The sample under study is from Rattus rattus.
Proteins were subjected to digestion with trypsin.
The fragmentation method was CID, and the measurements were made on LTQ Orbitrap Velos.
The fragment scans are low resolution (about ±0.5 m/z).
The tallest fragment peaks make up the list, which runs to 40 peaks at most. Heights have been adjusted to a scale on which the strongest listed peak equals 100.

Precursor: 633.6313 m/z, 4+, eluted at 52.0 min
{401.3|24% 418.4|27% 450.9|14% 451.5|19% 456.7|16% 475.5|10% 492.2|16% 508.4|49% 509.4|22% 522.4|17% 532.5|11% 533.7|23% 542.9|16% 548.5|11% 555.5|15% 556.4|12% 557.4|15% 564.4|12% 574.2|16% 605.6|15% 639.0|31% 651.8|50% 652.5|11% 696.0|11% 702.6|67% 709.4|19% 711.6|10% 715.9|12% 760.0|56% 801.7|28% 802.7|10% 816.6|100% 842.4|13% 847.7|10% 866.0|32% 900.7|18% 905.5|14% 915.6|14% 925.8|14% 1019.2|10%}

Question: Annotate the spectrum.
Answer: b1 418.4 | b2 475.5 | y8²⁺ 651.8 | b4 702.6 | y9²⁺ 709.4 | y10²⁺ 760.0 | b5 801.7 | b5 iso1 802.7 | y11²⁺ 816.6 | y12²⁺ 866.0 | b6 900.7 | y13²⁺ 915.6

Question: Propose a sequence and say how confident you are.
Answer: [iTRAQ8plex]-LGVQVVITDPEK[iTRAQ8plex]LDQIR 0.99